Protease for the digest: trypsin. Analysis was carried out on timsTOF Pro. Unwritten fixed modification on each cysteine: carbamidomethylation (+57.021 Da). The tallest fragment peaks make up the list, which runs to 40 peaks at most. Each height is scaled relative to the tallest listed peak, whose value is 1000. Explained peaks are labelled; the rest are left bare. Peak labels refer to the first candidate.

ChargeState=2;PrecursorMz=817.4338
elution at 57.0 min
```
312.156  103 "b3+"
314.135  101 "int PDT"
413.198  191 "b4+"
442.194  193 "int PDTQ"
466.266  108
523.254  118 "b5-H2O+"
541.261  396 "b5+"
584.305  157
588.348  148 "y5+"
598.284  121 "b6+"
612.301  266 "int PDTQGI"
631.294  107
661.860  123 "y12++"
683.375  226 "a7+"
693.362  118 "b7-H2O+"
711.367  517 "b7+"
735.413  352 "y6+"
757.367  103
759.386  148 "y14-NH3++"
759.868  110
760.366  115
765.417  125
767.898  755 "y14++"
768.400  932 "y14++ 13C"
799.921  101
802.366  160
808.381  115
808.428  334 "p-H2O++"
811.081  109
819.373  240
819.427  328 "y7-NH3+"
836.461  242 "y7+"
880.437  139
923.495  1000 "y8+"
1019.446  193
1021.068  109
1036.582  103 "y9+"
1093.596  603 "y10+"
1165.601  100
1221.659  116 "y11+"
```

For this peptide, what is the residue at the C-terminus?
Arginine, written R.

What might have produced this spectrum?
1. VPDTQGISTFTALQR, probability 99%

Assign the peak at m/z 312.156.
Peak at m/z 312.156, assigned b3+: the first 3 residues (VPD), charge 1+.

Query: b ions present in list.
b3, b4, b5, b6 and b7.

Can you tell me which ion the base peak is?
The signal at m/z 923.495 corresponds to y8+, namely the last 8 residues (STFTALQR), charge 1+.

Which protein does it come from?
Uncharacterized protein (BJG266_LOCUS3206, A0A813QBJ3, Adineta steineri), residues 851 to 865; number of other genes with the same peptide: 11.